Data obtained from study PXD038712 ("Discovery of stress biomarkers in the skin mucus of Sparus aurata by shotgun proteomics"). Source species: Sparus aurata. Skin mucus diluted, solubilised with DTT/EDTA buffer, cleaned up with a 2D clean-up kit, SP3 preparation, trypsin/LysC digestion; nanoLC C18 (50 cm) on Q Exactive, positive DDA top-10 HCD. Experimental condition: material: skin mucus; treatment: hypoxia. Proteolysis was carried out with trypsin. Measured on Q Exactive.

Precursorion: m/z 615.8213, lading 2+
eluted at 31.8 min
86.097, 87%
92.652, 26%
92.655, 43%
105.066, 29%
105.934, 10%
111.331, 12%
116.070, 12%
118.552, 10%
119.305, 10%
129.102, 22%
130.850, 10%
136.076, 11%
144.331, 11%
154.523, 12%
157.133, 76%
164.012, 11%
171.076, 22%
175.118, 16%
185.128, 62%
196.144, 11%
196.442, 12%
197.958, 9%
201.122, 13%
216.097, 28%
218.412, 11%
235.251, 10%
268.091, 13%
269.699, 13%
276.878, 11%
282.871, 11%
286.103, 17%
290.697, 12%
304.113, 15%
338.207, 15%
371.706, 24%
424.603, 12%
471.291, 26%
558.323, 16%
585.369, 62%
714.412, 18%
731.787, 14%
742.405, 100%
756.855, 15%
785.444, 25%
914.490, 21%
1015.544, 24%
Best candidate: SQTEAEPLTVR (99%)
PTMs: none | Chemical formula: C51H87N15O20 | Calculated mass: 1229.6252 Da | Backbone bonds with an ion: 6 of 10 | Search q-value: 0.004 | From protein: Enoyl-CoA hydratase domain-containing protein 3, mitochondrial (ECHDC3, A0A671XYS3) | Location: 29-39 | Species: Sparus aurata | Order taken from the database: S1-Q2, P7-V10
Identified fragments: 86.097 is immonium L/I, 175.118 is y1, 216.097 is b2, 471.291 is y4-NH3, 585.369 is y5, 714.412 is y6, 785.444 is y7, 914.490 is y8, 1015.544 is y9